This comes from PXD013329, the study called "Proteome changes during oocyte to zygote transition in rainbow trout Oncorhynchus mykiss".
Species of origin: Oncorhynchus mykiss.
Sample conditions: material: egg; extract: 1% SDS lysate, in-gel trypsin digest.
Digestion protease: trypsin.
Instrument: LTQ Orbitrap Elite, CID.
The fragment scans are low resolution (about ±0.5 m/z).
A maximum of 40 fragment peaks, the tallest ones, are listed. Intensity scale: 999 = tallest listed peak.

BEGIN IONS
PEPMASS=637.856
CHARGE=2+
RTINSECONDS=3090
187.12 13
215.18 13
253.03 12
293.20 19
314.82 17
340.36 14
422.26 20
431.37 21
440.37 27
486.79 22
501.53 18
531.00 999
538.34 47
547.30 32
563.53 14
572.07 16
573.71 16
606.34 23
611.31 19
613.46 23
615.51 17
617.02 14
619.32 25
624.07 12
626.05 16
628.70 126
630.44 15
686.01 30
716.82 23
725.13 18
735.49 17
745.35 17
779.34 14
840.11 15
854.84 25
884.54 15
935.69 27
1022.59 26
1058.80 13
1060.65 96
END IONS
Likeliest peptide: TLPGDKPLLSAY (45%)
Neutral mass: 1273.697 Da
Explained peaks:
531.00	y10++
547.30	b11++
628.70	precursor-H2O++
935.69	b9
1022.59	b10
1060.65	y10